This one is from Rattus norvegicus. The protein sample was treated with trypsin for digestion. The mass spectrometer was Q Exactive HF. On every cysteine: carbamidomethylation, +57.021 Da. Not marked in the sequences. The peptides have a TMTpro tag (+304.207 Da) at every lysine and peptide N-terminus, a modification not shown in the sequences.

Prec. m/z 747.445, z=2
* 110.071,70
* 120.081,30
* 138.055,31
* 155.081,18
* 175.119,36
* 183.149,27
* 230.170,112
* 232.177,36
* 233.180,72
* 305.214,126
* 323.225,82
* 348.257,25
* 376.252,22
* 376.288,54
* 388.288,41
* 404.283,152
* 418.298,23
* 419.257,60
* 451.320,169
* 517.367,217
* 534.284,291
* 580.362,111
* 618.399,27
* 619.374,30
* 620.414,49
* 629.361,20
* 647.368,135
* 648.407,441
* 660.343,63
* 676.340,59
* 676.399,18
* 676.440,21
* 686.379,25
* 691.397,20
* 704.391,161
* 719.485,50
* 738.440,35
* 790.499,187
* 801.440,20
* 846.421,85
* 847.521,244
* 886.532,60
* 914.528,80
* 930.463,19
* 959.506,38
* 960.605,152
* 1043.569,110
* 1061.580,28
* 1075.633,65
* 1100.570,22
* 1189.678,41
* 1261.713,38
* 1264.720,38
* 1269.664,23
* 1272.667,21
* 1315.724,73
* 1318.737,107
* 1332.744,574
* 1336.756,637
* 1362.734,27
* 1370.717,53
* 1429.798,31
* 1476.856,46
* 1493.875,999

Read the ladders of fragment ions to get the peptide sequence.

The precursor's neutral mass is 1492.875 Da, given m/z 747.445 and charge 2+.

From a start of water plus a proton (19.018), the y ions read from the C-terminal end:
y1 451.320: +432.302 = K(+304.21)
y2 580.362: +129.042 = E
y4 790.499: +210.137 = a gap (could be L/I + P, in either order)
y5 847.521: +57.022 = G
y6 960.605: +113.084 = L/I
y7 1075.633: +115.028 = D
The gap from the last y ion to the whole peptide (MH+) is 418.25, which corresponds to N with the terminal +304.21

Here is the b series, read from the N-terminus and starting from a proton (1.007):
b1 419.257: +418.250 = N with the terminal +304.21
b2 534.284: +115.027 = D
b3 647.368: +113.084 = L/I
b4 704.391: +57.023 = G
b5 801.440: +97.049 = P
b6 914.528: +113.088 = L/I
b7 1043.569: +129.041 = E
MH+ - H2O - last b ion: 432.30 = K(+304.21)

The matching peptide is NDLGPIEK; 1492.875 Da is its calculated mass. The steps do not tell L from I, so the letters chosen there are not shown by the ladders.

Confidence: almost certain, 99%
Fragment assignments:
parent: 1493.875
b2: 534.284
y5: 847.521
y4: 790.499
y1: 451.320
b4: 704.391
y6: 960.605
b3: 647.368
intact tag: 305.214
y2: 580.362
b7: 1043.569
b6: 914.528
y7: 1075.633
a6: 886.532
b1: 419.257
parent-H2O²⁺: 738.440
a3: 619.374
b4-H2O: 686.379
b3-H2O: 629.361
b5: 801.440
a4: 676.399